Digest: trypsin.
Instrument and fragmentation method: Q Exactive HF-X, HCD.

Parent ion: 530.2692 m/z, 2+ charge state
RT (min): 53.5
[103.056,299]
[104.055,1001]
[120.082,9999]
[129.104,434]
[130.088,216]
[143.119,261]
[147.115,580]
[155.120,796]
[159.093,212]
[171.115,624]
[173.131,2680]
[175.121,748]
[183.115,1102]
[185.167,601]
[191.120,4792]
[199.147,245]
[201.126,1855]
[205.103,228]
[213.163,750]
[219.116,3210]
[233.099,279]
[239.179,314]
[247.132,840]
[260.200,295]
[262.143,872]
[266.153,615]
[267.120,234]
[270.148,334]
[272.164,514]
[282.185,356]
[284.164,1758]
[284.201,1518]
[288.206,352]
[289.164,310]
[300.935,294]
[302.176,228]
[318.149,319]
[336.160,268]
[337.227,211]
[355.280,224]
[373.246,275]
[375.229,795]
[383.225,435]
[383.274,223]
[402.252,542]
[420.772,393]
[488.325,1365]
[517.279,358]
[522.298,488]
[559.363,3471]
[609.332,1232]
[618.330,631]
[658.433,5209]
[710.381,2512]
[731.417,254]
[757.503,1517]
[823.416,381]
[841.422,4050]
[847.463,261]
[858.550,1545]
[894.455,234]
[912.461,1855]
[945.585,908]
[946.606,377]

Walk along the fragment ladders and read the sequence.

Neutral precursor mass: 1058.524 Da, from m/z 530.2692 at charge 2+.

y series, read from the C-terminus, beginning at water plus a proton (19.018):
y1 147.115: +128.097 = K
y2 262.143: +115.028 = D
y3 375.229: +113.086 = L/I
y4 522.298: +147.069 = F
y5 609.332: +87.034 = S
y6 710.381: +101.049 = T
y7 841.422: +131.041 = M
y8 912.461: +71.039 = A
What remains between the final y ion and the whole peptide (MH+)? 147.07 = F

matched_peptide = FAMTSFLDK; calculated_mass = 1058.511 Da. The masses do not tell L from I, so that choice is not read from the ladders.

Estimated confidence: 99%
Interpreted peaks: {"104.055": "immonium M", "120.082": "immonium F", "129.104": "y1-H2O", "130.088": "y1-NH3", "147.115": "y1", "191.120": "a2", "205.103": "internal MT-CO", "219.116": "b2", "233.099": "internal MT", "262.143": "y2", "318.149": "internal TSF-H2O", "336.160": "internal TSF", "375.229": "y3", "522.298": "y4", "609.332": "y5", "710.381": "y6", "823.416": "y7-H2O", "841.422": "y7", "894.455": "y8-H2O", "912.461": "y8"}
Likely co-fragmented peptide: LSTVVASILR/2 at m/z 529.84, with y1 175.121, b2 201.126, y2 288.206, b3 302.176, y4 488.325, y5 559.363, y6 658.433, y7 757.503, y8 858.550, y9 945.585